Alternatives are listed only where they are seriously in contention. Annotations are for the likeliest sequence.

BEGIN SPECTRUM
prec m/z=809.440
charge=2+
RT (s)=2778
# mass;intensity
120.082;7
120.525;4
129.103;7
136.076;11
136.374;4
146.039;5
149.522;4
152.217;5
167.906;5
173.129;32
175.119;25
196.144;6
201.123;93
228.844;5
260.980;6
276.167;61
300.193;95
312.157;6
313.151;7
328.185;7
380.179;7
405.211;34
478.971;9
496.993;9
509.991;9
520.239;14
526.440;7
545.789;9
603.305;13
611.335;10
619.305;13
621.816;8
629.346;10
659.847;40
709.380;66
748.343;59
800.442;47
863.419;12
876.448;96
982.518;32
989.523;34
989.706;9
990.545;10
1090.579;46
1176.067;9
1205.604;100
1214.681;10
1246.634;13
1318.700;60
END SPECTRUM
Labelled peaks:
| m/z | ion |
|---|---|
| 175.12 | y1 +R |
| 276.17 | y2 +T |
| 405.21 | y3 +E |
| 520.24 | y4 +D |
| 619.31 | y5 +V |
| 748.34 | y6 +E |
| 876.45 | y7 +K |
| 989.52 | y8 +L |
| 1090.58 | y9 +T |
| 545.79 | y9^2 |
| 1205.60 | y10 +D |
| 603.31 | y10^2 |
| 1318.70 | y11 +I |
| 659.85 | y11^2 |
| 709.38 | y12^2 +V |
| 201.12 | b2 +SL |
| 300.19 | b3 +V |
| 629.35 | b6 +IDT |
| 611.34 | b6-18 |
| 173.13 | a2 |
| 800.44 | prec-18^2 |
| 328.19 | internal-VID |
Candidate: SLVIDTLKEVDETR 99%
Modifications: none; Elemental formula: C69H120N18O26; Calculated monoisotopic mass: 1616.8621 Da; Explained intensity: 81%; Bond coverage: 12 of 13; Protein: Prefoldin subunit 2 (PFDN2, Q9UHV9); Position in protein: 55-68

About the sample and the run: The material is from Homo sapiens. These are HCD spectra.